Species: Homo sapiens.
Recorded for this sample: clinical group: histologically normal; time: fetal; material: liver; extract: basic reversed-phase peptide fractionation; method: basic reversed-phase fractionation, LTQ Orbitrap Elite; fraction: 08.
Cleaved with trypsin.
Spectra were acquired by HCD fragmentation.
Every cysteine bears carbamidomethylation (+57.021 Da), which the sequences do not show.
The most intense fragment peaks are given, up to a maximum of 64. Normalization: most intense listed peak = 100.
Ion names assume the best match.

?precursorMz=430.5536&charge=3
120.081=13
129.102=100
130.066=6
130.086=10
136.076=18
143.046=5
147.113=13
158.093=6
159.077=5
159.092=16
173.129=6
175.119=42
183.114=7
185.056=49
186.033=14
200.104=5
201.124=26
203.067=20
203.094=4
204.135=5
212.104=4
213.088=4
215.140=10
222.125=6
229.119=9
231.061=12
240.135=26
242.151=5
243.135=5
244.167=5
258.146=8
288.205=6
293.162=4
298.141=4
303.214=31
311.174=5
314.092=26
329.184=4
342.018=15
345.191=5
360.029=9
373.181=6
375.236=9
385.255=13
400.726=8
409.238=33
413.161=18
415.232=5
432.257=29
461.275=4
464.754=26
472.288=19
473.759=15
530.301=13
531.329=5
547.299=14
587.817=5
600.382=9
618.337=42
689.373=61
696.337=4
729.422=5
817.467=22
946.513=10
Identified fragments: [(175.119, "y1"), (303.214, "y2"), (432.257, "y3"), (618.337, "y4"), (689.373, "y5"), (345.191, "y5^2+"), (817.467, "y6"), (409.238, "y6^2+"), (946.513, "y7"), (473.759, "y7^2+"), (530.301, "y8^2+"), (587.817, "y9^2+"), (231.061, "b2"), (158.093, "y1-NH3"), (415.232, "y3-NH3"), (400.726, "y6-NH3^2+"), (464.754, "y7-H2O^2+"), (203.067, "a2"), (201.124, "int. DL-CO"), (215.140, "int. LE-CO"), (229.119, "int. DL"), (240.135, "int. EK-H2O"), (243.135, "int. LE"), (258.146, "int. EK"), (311.174, "int. EKA-H2O"), (329.184, "int. EKA"), (159.092, "Imm-W")]
Suggested sequence: DDLEKAWEKR
Estimated confidence: very high, 99%
Formula: C56H88N16O19 | Theoretical neutral mass: 1288.6412 Da | Error: -1.7 ppm | Matched intensity: 52% | Bond coverage: 9 of 9 | Source protein: Spectrin alpha chain, erythrocytic 1 (SPTA1, P02549) | Order not shown by the fragments: none